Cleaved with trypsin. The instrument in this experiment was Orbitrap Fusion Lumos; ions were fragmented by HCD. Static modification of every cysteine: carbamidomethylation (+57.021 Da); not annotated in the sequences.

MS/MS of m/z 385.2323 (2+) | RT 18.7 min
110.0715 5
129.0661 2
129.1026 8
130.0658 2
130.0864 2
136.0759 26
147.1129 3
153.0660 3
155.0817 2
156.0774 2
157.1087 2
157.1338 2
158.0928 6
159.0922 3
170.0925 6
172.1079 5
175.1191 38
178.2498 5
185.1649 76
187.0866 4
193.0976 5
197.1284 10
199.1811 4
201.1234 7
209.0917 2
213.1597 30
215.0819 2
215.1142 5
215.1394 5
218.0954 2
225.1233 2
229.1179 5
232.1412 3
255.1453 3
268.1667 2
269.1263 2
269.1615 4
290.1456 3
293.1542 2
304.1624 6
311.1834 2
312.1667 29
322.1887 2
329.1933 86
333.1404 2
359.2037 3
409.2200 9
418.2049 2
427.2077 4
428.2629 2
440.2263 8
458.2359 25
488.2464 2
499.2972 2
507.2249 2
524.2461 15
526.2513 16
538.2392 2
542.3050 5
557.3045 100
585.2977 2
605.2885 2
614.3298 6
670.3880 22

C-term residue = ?
It is arginine (R).

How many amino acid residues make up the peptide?
Length: 7 residues.

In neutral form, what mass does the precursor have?
The calculation (m/z − 1.00728) × 2 returns 768.450 Da.

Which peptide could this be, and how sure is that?
VLVEPGR
Est. probability: 99%

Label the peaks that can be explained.
int(PG) 155.08 | y1-H2O 157.11 | y1-NH3 158.09 | y1 175.12 | a2 185.16 | int(VE-CO) 201.12 | b2 213.16 | y2-NH3 215.11 | int(VE) 229.12 | y2 232.14 | y3-H2O 311.18 | y3-NH3 312.17 | y3 329.19 | y4-H2O 440.23 | y4 458.24 | y5 557.30 | y6 670.39

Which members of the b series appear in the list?
b2.

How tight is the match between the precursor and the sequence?
By calculation the m/z is 385.2320, which means an error of +0.9 ppm.

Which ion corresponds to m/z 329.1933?
The peak at m/z 329.1933 is y3: the last 3 residues (PGR), charge 1+.

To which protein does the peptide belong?
Diaminopimelate decarboxylase (lysA, Q2RIR2), residues 281 to 287 (shared; other genes: 1).